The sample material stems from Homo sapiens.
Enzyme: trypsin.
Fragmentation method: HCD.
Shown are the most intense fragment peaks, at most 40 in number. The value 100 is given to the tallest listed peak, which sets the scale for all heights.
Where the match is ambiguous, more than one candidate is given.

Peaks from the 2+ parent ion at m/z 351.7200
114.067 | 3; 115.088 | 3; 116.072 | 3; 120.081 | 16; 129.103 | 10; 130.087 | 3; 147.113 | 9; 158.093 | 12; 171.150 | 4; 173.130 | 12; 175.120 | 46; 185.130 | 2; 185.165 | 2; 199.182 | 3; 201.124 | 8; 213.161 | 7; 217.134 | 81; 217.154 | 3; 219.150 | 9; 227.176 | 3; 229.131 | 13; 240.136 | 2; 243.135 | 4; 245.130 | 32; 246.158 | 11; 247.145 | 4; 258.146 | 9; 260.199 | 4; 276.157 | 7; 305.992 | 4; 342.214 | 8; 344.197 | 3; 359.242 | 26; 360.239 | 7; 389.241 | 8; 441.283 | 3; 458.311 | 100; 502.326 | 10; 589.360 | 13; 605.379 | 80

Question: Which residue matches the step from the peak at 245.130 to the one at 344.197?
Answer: They sit 99.067 apart, and that matches valine (V) (residue mass 99.068).

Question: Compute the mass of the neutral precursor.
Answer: 701.425 Da, which is the difference m/z − 1.00728 multiplied by 2.

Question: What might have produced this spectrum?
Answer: PFVLAR (near certain, 98%)

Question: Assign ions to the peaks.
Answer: y1 at 175.12; y2 at 246.16; y3 at 359.24; y4 at 458.31; y5 at 605.38; b2 at 245.13; b3 at 344.20; y1-NH3 at 158.09; y2-NH3 at 229.13; y3-NH3 at 342.21; y4-NH3 at 441.28; a2 at 217.13; internal LA at 185.13; internal VL-CO at 185.17; internal VL at 213.16; internal FV-CO at 219.15; internal FV at 247.15; immonium F at 120.08